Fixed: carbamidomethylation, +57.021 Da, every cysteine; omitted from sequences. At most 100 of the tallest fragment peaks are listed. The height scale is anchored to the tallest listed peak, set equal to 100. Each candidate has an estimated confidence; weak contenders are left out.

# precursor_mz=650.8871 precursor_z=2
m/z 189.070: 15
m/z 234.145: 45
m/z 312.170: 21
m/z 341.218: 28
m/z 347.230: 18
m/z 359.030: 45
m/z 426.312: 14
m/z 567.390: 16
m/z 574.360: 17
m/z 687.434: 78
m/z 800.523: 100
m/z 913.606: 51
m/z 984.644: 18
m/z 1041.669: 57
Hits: {"AGMGALLLNILSK": "99%"}
Modified residues: none; Molecular formula: C58H105N15O16S; Bond coverage: 8 of 12; Precursor neutral mass: 1299.760 Da; Order not shown by the fragments: A1-M3, N9-I10, S12-K13
Annotated peaks: 800.523: y7, 687.434: y6, 1041.669: y10, 913.606: y8, 234.145: y2, 341.218: internal-LLN, 347.230: y3, 984.644: y9, 574.360: y5, 189.070: internal-GM

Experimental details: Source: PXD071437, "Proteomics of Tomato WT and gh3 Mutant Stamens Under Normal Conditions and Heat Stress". Origin (species): Solanum lycopersicum. The sample: strain: Micro-Tom; material: stamens from 10 mm floral buds. Digest: trypsin. The measurements were made on Q Exactive.